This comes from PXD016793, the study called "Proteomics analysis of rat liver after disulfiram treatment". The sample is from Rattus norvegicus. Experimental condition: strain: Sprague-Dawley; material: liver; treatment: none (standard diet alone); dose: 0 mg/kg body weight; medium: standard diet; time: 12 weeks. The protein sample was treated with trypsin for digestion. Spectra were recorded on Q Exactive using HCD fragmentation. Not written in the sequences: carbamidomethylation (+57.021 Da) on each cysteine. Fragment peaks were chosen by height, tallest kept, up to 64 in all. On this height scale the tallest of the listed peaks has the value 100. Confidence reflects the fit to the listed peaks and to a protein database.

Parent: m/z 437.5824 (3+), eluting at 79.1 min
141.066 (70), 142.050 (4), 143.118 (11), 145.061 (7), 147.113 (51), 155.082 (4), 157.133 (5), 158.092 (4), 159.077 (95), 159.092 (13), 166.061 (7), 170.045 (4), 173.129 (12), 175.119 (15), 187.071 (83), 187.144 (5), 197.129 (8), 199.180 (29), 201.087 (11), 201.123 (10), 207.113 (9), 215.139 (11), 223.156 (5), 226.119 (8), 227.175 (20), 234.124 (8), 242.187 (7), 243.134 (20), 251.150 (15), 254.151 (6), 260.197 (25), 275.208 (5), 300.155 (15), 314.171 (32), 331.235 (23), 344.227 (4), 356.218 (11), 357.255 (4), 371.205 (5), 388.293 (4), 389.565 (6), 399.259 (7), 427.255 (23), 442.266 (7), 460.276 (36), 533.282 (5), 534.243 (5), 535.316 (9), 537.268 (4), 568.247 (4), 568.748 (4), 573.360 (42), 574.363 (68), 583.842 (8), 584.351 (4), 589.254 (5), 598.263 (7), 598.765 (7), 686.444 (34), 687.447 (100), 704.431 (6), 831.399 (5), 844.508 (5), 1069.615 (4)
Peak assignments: 147.11: y1 +K, 275.21: y2 +K, 388.29: y3 +L, 844.51: y7, 1069.62: y9 +PQ, 535.32: y9^2+, 583.84: y10^2+ +P, 389.57: y10^3+, 145.06: b2 +SG
Possible peptides:
1. SGPPQVDELLKK | 90%
Elemental formula: C58H99N15O19; Precursor error: +0.9 ppm; Protein's organism: Rattus norvegicus; Neutral mass: 1309.725 Da